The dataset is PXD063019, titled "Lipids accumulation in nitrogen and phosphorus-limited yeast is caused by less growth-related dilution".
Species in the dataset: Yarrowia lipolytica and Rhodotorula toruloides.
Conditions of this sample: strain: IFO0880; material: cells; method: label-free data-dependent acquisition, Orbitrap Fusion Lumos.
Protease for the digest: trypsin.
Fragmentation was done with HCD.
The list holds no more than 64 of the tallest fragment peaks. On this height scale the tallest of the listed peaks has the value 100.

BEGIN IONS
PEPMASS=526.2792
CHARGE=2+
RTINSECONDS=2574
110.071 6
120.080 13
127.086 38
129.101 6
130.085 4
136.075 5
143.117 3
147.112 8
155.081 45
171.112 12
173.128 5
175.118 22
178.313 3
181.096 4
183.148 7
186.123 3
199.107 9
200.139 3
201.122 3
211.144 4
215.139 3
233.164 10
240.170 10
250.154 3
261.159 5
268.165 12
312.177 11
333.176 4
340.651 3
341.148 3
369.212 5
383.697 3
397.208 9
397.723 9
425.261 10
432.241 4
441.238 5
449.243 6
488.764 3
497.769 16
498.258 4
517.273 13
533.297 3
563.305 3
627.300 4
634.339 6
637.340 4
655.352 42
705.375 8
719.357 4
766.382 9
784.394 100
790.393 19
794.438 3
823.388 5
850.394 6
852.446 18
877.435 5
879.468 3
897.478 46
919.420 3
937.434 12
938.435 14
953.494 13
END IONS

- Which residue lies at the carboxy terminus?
  Arginine [R].

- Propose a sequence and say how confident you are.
  1. GPIEETIHR: secure, 99%

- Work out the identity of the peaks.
  y1: 175.118
y2: 312.177
y3: 425.261
y5: 655.352
y6: 784.394
y7: 897.478
y7++: 449.243
y8++: 497.769
b2: 155.081
b3: 268.165
b4: 397.208
b6: 627.300
b8: 877.435
y5-H2O: 637.340
y6-H2O: 766.382
y6-H2O++: 383.697
y7-H2O: 879.468
y8-H2O++: 488.764
b3-H2O: 250.154
a2: 127.086
a3: 240.170
a4: 369.212
prec-H2O++: 517.273
internal PI-CO: 183.148
internal PI: 211.144
internal TI: 215.139
imm H: 110.071

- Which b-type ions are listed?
  b2, b3, b4, b6 and b8.

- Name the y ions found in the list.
  y1, y2, y3, y5, y6, y7 and y8.

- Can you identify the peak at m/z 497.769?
  Ion y8++ is the peak at m/z 497.769: the last 8 residues (PIEETIHR), charge 2+.

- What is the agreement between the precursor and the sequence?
  The calculated value is m/z 526.2802, and the resulting error is -1.9 ppm.